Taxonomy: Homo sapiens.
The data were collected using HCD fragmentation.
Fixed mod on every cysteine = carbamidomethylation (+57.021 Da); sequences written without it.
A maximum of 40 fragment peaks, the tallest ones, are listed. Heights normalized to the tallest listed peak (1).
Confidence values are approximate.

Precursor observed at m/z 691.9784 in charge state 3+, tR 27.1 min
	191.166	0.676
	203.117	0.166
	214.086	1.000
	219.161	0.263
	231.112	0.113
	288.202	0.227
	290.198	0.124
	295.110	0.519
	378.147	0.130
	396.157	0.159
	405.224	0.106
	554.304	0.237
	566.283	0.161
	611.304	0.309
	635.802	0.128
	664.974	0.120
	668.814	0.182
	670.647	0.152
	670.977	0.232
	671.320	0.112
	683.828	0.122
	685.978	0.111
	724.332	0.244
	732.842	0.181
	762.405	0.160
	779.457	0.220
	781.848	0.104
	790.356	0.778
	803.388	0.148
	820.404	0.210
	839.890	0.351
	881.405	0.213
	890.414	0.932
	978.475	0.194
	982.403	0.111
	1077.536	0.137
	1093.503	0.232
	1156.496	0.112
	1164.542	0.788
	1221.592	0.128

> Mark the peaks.
288.202  y2+
554.304  y4+
820.404  y6+
1077.536  y9+
1221.592  y11+
611.304  y11++
668.814  y12++
732.842  y13++
790.356  y14++
839.890  y15++
890.414  y16++
295.110  b2+
396.157  b3+
724.332  y13-NH3++
781.848  y14-NH3++
881.405  y16-H2O++
231.112  b2-CH4SO+
378.147  b3-H2O+
670.647  parent-CH4SO+++
685.978  parent-H2O+++
670.977  parent-CH4SO+++ isotope

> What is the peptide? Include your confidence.
FM[+15.9949]TVDQDGSGTVEHHELR
Confidence: high, 99%

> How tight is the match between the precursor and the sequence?
Theory gives m/z 691.9813; the error is then -4.2 ppm.

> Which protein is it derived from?
Grancalcin (GCA, P28676), residues 128 to 145.

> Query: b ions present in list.
b2 and b3.